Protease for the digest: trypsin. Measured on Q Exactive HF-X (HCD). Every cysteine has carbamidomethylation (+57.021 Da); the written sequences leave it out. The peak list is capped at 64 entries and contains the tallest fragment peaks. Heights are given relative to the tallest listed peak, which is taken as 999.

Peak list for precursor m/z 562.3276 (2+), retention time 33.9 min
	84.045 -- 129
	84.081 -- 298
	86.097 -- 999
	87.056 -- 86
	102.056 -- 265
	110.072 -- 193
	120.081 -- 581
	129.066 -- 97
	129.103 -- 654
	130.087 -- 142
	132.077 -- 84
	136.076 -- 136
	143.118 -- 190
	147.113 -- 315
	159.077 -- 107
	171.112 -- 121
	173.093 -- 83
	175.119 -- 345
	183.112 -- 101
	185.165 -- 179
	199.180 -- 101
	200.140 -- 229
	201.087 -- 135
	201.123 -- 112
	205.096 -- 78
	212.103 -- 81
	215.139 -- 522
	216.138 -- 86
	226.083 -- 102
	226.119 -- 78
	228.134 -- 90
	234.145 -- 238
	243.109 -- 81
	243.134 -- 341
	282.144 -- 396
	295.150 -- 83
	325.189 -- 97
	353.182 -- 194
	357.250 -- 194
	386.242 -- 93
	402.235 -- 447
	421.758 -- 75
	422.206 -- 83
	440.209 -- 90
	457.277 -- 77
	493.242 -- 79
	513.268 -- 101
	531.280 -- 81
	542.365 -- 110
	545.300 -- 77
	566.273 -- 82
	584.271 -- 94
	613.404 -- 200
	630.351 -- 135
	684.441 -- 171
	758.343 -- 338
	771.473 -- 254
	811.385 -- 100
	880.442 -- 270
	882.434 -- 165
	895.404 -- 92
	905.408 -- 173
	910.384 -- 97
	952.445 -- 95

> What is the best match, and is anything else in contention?
- [Gln->pyro-Glu]-QVAASAAGKPLK: high

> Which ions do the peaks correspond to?
a1 at 84.05, Imm-K-17 at 84.08, Imm-L/I at 86.10, y1-18 at 129.10, y1-17 at 130.09, y1 at 147.11, a2 at 183.11, b3 at 282.14, a4 at 325.19, b4 at 353.18, y3 at 357.25, y8^2 at 386.24, y9^2 at 421.76, b5-18 at 422.21, y10^2 at 457.28, b6-18 at 493.24, y5 at 542.37, y6 at 613.40, y7 at 684.44, y8 at 771.47

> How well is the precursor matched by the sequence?
The m/z should be 562.3271 in theory, so the error is +0.8 ppm.

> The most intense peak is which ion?
mz=86.097; ion=Imm-L/I; description=the immonium ion of leucine or isoleucine

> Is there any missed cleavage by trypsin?
No.